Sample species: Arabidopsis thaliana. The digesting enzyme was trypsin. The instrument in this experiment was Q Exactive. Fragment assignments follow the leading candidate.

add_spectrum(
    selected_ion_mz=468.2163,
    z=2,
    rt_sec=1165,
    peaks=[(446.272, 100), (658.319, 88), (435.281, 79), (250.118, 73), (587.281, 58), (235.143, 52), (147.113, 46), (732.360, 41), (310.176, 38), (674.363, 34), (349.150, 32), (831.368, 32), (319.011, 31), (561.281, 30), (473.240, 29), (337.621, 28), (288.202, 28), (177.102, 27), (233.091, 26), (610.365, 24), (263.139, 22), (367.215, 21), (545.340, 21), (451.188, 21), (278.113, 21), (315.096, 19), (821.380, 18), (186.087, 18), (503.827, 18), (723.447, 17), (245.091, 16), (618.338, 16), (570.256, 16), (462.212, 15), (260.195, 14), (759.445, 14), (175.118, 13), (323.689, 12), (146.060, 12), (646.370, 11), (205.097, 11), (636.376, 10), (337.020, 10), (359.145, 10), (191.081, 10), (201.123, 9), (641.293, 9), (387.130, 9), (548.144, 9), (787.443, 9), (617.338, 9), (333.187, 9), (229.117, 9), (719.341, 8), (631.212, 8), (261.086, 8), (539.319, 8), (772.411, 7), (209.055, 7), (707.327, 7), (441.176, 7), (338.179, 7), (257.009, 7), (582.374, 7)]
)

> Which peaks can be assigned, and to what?
147.113 [y1], 310.176 [y2], 473.240 [y3], 587.281 [y4], 658.319 [y5], 821.380 [y6], 278.113 [b2], 349.150 [b3], 570.256 [y4-NH3], 641.293 [y5-NH3], 261.086 [b2-NH3], 250.118 [a2], 441.176 [NYY internal]

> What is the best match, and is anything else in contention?
  NYANYYK: very strong

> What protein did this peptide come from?
Probable RNA helicase SDE3 (SDE3, Q8GYD9), residues 244 to 250; number of other genes with the same peptide: 2.

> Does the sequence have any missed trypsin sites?
Missed sites: 0.

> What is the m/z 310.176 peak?
The ion observed at m/z 310.176 is y2. It represents the last 2 residues (YK), charge 1+.